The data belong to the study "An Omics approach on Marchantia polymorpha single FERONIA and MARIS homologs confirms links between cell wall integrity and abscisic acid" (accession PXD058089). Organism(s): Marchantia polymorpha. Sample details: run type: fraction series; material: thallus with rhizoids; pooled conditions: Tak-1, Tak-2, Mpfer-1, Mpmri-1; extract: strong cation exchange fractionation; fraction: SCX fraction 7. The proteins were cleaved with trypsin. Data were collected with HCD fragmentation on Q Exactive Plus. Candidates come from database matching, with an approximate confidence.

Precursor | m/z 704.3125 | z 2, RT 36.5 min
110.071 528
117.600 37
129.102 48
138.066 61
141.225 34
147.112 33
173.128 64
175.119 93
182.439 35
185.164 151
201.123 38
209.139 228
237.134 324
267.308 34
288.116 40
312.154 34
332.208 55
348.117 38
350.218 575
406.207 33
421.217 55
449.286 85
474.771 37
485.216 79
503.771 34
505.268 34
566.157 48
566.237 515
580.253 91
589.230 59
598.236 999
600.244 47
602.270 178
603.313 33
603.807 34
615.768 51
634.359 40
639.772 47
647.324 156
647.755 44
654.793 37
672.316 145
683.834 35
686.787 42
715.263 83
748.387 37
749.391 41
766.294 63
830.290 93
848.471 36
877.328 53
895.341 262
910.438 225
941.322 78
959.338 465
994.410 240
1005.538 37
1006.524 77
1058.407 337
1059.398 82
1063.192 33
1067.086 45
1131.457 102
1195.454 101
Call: LVHVEDDDM(ox)YR
Certainty: firm, 99%
Mods: oxidation on M9
Elemental formula: C59H90N16O22S
Calculated monoisotopic mass: 1406.6136 Da
Share of listed intensity explained: 72%
Bond coverage: 8 of 10
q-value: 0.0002
Observed mass: 1406.610 Da
Stretches of unproven order: L1-V2, M9-Y10
Assigned peaks: y1 (175.119) | y3 (485.216) | y4 (600.244) | y5 (715.263) | y6 (830.290) | y7 (959.338) | y8 (1058.407) | y9 (1195.454) | y9²⁺ (598.236) | b3 (350.218) | b4 (449.286) | y3-CH4SO (421.217) | y6-CH4SO (766.294) | y7-CH4SO (895.341) | y7-H2O (941.322) | y8-CH4SO (994.410) | y9-CH4SO²⁺ (566.237) | y9-H2O²⁺ (589.230) | b3-H2O (332.208) | a2 (185.164) | precursor-CH4SO²⁺ (672.316) | internal VH-CO (209.139) | internal VH (237.134) | immonium H (110.071)